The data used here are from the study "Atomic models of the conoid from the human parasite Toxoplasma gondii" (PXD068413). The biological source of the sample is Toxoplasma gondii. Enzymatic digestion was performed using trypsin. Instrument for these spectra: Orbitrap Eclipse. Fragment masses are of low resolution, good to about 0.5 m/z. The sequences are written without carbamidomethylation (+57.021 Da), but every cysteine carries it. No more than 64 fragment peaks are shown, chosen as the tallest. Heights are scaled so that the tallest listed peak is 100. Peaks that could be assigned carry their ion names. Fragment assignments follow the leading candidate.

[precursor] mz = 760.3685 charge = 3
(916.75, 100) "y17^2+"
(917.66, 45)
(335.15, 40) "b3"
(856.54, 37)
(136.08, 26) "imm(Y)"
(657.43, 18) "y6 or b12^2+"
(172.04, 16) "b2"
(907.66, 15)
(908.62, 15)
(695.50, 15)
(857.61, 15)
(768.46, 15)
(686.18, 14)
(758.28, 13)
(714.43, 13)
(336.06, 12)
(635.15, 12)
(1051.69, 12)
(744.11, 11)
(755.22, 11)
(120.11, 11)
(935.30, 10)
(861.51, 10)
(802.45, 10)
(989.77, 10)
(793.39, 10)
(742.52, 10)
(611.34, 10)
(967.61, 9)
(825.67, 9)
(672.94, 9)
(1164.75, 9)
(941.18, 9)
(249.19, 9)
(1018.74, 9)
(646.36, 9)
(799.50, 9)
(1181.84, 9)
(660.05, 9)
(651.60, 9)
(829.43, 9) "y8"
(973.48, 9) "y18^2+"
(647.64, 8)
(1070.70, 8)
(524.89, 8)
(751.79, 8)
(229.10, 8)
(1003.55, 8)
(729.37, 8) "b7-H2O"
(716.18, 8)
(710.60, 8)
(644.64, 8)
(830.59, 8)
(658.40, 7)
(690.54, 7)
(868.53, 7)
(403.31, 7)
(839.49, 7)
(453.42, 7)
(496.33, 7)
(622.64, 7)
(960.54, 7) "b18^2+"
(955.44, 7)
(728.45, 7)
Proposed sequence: GNYIPSDYGMSQHATLALANR
Posterior probability: 99%
Not ruled out: nothing close
Modifications: none | Precursor error: +1.6 ppm | Bonds covered: 5 of 20 | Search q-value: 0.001 | Protein: Uncharacterized protein (TGME49_246720, A0A125YIW9) | Residues: 462-482 | Taxon: Toxoplasma gondii | Observed mass: 2278.084 Da | Order taken from the database: G1-N2, P5-H13, A14-L18, A19-R21